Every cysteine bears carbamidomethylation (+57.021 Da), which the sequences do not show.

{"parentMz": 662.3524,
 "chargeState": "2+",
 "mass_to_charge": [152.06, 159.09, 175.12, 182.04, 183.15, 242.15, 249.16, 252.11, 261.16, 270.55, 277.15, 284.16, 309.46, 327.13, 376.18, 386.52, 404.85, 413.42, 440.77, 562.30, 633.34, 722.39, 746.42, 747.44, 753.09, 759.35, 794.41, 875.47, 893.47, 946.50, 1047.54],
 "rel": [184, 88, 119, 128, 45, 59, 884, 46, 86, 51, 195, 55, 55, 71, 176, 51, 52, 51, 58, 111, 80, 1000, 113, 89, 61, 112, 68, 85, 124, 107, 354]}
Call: YLTAELAAMNVK
Probability correct: 99%
Modifications: none
Elemental formula: C59H98N14O18S
Calculated monoisotopic mass: 1322.6904 Da
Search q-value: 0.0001
Protein: DNA-directed RNA polymerase I subunit RPA2 homolog (rpoa-2, Q27493)
Protein positions: 1102-1113
Taxon: Caenorhabditis elegans
Precursor neutral mass: 1322.690 Da
Identified fragments: 249.16 is a2, 277.15 is b2, 562.30 is y5, 633.34 is y6, 746.42 is y7, 875.47 is y8, 946.50 is y9, 1047.54 is y10

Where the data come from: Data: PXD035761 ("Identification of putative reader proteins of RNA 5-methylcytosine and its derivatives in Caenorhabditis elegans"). Taxonomy: Caenorhabditis elegans. Recorded for this sample: material: whole worm lysate, RNA bait pulldown; time: gravid adult; medium: NGM plates with E. coli HB101. Proteolysis: trypsin. Instrument: Q Exactive. Fragment peaks have been charge-reduced to 1+ wherever their charge could be determined.